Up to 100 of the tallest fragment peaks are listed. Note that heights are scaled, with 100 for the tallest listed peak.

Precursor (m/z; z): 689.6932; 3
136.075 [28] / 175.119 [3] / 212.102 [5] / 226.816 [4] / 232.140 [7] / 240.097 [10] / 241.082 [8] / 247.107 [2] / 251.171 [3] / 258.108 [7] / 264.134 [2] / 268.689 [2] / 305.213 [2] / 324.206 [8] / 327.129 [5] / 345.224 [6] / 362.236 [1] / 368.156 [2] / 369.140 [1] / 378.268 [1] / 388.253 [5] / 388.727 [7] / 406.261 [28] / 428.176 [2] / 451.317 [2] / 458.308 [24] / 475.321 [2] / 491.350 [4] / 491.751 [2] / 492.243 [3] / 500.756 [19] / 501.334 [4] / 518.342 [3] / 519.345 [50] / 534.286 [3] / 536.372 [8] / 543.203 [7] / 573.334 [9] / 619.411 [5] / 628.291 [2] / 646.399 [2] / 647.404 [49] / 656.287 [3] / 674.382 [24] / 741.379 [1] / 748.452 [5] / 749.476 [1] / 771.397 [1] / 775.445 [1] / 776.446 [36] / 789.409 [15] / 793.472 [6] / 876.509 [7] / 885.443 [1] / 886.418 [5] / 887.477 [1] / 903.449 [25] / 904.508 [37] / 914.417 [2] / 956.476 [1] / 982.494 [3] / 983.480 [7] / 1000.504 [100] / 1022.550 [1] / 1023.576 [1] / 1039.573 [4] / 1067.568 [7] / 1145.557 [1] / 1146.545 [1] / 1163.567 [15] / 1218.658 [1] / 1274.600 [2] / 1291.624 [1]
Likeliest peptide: [TMTpro]-TLQEQYPNDTDLLGR (99%)
Calculated mass: 2066.0605 Da; Backbone bonds with an ion: 14 of 14; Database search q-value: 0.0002; Residues whose order the peaks leave open: none
Annotation: imm. Y (136.075) | y1 (175.119) | int. PN (212.102) | y2 (232.140) | int. QE-H2O (240.097) | int. QE (258.108) | whole tag (305.213) | int. PND (327.129) | y3 (345.224) | a1 (378.268) | b1 (406.261) | int. PNDT (428.176) | y4 (458.308) | a2 (491.350) | y9-H2O++ (491.751) | y9-NH3++ (492.243) | y9++ (500.756) | b2-H2O (501.334) | b2 (519.345) | int. PNDTD (543.203) | y5 (573.334) | a3 (619.411) | b3 (647.404) | int. PNDTDL (656.287) | y6 (674.382) | a4 (748.452) | y7-H2O (771.397) | b4 (776.446) | y7 (789.409) | a5 (876.509) | y8-H2O (885.443) | y8-NH3 (886.418) | b5-NH3 (887.477) | y8 (903.449) | b5 (904.508) | y9-H2O (982.494) | y9-NH3 (983.480) | y9 (1000.504) | a6 (1039.573) | b6 (1067.568) | y10-H2O (1145.557) | y10-NH3 (1146.545) | y10 (1163.567) | y11-NH3 (1274.600) | y11 (1291.624)

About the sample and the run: Protease for the digest: trypsin. The peptides were measured on Orbitrap Fusion Lumos.